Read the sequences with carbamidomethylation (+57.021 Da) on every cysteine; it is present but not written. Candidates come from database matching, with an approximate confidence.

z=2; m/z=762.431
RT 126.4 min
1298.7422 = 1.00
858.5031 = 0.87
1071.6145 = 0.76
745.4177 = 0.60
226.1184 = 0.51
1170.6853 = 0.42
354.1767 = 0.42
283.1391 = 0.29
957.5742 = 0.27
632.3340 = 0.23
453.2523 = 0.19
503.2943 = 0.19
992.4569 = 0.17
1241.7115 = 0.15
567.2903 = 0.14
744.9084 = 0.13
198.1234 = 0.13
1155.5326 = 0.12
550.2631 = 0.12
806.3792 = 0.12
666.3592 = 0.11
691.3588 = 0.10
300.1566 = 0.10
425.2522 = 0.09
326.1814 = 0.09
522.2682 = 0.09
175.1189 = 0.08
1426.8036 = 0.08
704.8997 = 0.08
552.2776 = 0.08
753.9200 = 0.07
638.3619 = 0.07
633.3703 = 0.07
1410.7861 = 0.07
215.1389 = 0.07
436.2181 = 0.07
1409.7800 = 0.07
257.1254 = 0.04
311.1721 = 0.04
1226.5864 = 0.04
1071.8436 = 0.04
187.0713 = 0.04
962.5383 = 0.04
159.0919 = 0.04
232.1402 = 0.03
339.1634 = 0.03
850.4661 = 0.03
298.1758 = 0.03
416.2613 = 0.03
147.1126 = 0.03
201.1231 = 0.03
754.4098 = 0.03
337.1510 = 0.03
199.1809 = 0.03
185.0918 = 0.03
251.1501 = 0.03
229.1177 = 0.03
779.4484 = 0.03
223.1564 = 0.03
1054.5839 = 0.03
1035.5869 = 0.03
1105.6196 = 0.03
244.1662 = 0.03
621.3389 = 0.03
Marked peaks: 175.1189: y1 +R | 232.1402: y2 +G | 416.2613: y4 +AL | 503.2943: y5 +S | 632.3340: y6 +E | 745.4177: y7 +L | 858.5031: y8 +I | 957.5742: y9 +V | 1071.6145: y10 +N | 1170.6853: y11 +V | 1241.7115: y12 +A | 1298.7422: y13 +G | 1426.8036: y14 +Q | 226.1184: b2 +PQ | 283.1391: b3 +G | 354.1767: b4 +A | 567.2903: b6 +VN | 666.3592: b7 +V | 779.4484: b8 +I | 1054.5839: y10-17 | 1409.7800: y14-17 | 704.8997: y14-18^2 | 337.1510: b4-17 | 436.2181: b5-17 | 550.2631: b6-17 | 198.1234: a2 | 326.1814: a4 | 638.3619: a7 | 753.9200: precursor-17^2 | 257.1254: int. QGA | 1410.7861: y14-17 13C
What it could be:
  PQGAVNVILESALGR	0.99
Molecular formula: C66H114N20O21
Monoisotopic mass: 1522.8467 Da
Share of listed intensity explained: 78%
Backbone bonds with an ion: 13 of 14
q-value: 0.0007
Taxon: Bdellovibrio bacteriovorus
Observed mass: 1522.847 Da

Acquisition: Proteins were subjected to digestion with trypsin. The fragmentation method was HCD.